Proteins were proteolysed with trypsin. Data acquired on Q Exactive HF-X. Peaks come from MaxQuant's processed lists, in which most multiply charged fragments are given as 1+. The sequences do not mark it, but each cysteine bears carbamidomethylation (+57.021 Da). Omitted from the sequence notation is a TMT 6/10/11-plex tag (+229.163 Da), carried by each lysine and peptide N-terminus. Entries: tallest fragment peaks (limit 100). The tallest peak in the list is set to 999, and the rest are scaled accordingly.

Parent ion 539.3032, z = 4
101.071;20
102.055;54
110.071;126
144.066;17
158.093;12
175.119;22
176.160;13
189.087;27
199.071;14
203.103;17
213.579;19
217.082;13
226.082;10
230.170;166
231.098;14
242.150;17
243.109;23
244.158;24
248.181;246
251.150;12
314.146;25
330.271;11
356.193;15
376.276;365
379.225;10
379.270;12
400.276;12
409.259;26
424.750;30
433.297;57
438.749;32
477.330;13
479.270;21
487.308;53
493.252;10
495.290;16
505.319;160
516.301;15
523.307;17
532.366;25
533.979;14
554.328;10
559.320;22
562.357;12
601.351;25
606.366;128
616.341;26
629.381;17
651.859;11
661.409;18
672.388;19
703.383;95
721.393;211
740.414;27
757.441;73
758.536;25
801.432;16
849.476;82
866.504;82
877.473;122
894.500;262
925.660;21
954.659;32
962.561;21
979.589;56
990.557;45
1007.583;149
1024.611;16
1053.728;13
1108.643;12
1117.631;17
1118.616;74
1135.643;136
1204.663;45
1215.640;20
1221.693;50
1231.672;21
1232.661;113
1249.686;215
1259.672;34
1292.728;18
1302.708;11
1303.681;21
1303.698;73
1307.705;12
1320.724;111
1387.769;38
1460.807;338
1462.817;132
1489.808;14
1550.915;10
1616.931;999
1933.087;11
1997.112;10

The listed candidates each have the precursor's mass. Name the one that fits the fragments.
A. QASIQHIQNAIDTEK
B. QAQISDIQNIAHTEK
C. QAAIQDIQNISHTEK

Which one? A, QASIQHIQNAIDTEK. Matching the b and y ions to the spectrum gives 12 for A, 4 for B and 3 for C.

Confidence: 99%
Assigned peaks: 376.276 (y1), 894.500 (b6), 1249.686 (b9), 721.393 (y4), 230.170 (intact tag), 505.319 (y2), 1007.583 (b7), 1135.643 (b8), 606.366 (y3), 110.071 (H immonium), 877.473 (b6-NH3), 1232.661 (b9-NH3), 1320.724 (b10), 703.383 (y4-H2O), 866.504 (a6), 1118.616 (b8-NH3), 757.441 (b5), 1303.698 (b10-NH3), 979.589 (a7), 102.055 (E immonium), 487.308 (y2-H2O), 1221.693 (a9), 990.557 (b7-NH3), 438.749 (b6-H2O++), 189.087 (int(DT-CO)), 740.414 (b5-NH3), 616.341 (b9-H2O++), 314.146 (int(QNA)), 244.158 (y2-H2O++), 243.109 (int(QN)), 559.320 (b8-H2O++), 1231.672 (b9-H2O), 101.071 (Q immonium), 1292.728 (a10), 242.150 (int(IQ)), 203.103 (int(TE-CO)), 629.381 (b4), 1117.631 (b8-H2O), 495.290 (b7-H2O++), 516.301 (b3), 356.193 (int(IQN)), 199.071 (int(DT-H2O)), 231.098 (int(TE)), 217.082 (int(DT)), 251.150 (int(HI)), 651.859 (b10-H2O++), 1302.708 (b10-H2O), 493.252 (int(HIQN))